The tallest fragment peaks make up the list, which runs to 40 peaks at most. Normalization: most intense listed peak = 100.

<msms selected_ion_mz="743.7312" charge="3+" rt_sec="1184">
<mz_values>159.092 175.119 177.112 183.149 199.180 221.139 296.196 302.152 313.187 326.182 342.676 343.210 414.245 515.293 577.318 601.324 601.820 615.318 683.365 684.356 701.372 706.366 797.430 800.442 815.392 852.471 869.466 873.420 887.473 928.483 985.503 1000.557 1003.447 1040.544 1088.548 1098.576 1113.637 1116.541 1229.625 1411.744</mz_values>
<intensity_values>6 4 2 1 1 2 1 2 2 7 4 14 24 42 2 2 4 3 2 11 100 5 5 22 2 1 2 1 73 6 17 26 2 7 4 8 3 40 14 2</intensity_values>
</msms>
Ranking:
1) LPSKEELMGMLLSVWTAPAR 0.99
Modified residues: none | Formula: C100H165N25O28S2 | Precursor error: +0.9 ppm | Share of listed intensity explained: 91% | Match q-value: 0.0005 | Source protein: Large ribosomal subunit protein uL10 (rplJ, P56036) | Protein positions: 129-148 | Species: Helicobacter pylori | Residues the ladder does not order: L1-E6, L7-M8, P18-A19
Marked peaks: immonium W 159.092; y1 175.119; a2 183.149; internal LMG 302.152; internal PSK 313.187; y3-NH3 326.182; y3 343.210; y4 414.245; y5 515.293; b11++ 615.318; y6-H2O 683.365; b6 684.356; y6 701.372; b13-H2O++ 706.366; y7 800.442; y8-H2O 869.466; y8 887.473; b8 928.483; b9 985.503; y9 1000.557; a10 1088.548; y10 1113.637; b10 1116.541; b11 1229.625; b13-H2O 1411.744

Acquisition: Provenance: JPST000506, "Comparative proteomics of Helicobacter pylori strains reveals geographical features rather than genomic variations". The sample: organism: Helicobacter pylori. The sample was digested using trypsin.